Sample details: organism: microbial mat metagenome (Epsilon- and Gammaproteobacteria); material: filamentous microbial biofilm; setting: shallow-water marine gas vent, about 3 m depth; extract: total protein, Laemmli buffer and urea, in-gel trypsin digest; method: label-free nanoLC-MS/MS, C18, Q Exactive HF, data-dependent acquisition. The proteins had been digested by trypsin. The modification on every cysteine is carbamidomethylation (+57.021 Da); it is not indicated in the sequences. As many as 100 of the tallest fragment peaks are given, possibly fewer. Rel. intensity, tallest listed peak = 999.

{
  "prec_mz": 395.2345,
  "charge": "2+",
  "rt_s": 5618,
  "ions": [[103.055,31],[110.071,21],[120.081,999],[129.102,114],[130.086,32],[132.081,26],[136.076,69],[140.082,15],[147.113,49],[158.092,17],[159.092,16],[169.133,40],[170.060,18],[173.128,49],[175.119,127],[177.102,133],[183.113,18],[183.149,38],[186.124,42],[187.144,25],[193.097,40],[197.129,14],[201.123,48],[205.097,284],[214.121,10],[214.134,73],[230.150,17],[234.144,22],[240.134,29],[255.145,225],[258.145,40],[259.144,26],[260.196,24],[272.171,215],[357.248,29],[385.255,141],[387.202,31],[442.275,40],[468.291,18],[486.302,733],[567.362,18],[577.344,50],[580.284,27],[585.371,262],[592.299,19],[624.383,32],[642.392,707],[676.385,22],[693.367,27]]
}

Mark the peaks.
y1+ 175.119 | y2+ 272.171 | y3+ 385.255 | y4+ 486.302 | y5+ 585.371 | y6+ 642.392 | b2+ 205.097 | y1-NH3+ 158.092 | y2-NH3+ 255.145 | y4-H2O+ 468.291 | y5-H2O+ 567.362 | y6-H2O+ 624.383 | b4-H2O+ 387.202 | a2+ 177.102 | internal VT-CO 173.128 | internal VT-H2O 183.113 | internal VT 201.123 | internal GVT-H2O 240.134 | internal GVT 258.145 | Imm-F 120.081

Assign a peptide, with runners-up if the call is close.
{"FGVTIPR": 0.99}

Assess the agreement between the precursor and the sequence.
Theoretical m/z 395.2345; mass error 0.0 ppm.

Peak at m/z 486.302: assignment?
The peak at m/z 486.302 belongs to y4+, i.e. the last 4 residues (TIPR), charge 1+.

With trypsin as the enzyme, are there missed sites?
The peptide contains none.